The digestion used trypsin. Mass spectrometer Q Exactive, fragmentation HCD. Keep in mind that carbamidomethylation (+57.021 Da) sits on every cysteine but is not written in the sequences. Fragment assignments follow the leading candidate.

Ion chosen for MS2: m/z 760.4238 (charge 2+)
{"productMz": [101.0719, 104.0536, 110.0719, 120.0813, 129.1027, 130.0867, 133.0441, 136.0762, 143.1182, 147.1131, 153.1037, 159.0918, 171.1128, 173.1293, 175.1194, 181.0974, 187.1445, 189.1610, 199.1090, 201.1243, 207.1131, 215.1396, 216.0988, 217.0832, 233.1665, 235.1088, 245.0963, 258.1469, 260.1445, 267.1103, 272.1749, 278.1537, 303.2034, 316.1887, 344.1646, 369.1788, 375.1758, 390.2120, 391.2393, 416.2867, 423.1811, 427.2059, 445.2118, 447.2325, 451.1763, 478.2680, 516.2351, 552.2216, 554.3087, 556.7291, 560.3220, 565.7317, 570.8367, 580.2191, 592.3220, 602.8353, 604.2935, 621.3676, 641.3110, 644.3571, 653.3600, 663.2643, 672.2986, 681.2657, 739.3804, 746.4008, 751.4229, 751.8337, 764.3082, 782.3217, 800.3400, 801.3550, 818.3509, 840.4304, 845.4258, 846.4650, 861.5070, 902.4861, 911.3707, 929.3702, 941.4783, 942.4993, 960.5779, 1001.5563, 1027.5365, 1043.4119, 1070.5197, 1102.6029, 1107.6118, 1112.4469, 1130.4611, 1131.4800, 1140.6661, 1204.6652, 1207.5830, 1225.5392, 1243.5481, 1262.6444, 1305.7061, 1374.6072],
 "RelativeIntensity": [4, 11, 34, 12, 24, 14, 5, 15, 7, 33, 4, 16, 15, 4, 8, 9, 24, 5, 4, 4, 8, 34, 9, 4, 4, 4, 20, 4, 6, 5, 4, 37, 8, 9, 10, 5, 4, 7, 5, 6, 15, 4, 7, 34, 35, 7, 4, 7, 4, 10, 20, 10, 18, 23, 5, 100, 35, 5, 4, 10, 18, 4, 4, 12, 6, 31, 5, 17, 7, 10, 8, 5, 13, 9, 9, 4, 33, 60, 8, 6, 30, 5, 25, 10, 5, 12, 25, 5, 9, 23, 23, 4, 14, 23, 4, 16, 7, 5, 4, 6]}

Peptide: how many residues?
It contains 15 residues.

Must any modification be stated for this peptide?
Yes, the peptide is modified: oxidation on M5.

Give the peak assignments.
M immonium 104.0536
y1-H2O 129.1027
y1-NH3 130.0867
y1 147.1131
a2 187.1445
b2 215.1396
internal VTG 258.1469
y3 303.2034
b3 316.1887
internal PM(+15.99)V 344.1646
y4 416.2867
internal TPM(+15.99)V 445.2118
y11(2+) 554.3087
y12-CH4SO(2+) 570.8367
y12(2+) 602.8353
y13-H2O(2+) 644.3571
y13(2+) 653.3600
parent-H2O(2+) 751.4229
y9 861.5070
y10 960.5779
y11 1107.6118
y12-CH4SO 1140.6661
y12 1204.6652
y13 1305.7061

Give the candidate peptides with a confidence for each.
TLTPM(+15.99)VTGTSVLGVK [firm]

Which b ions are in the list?
b2 and b3.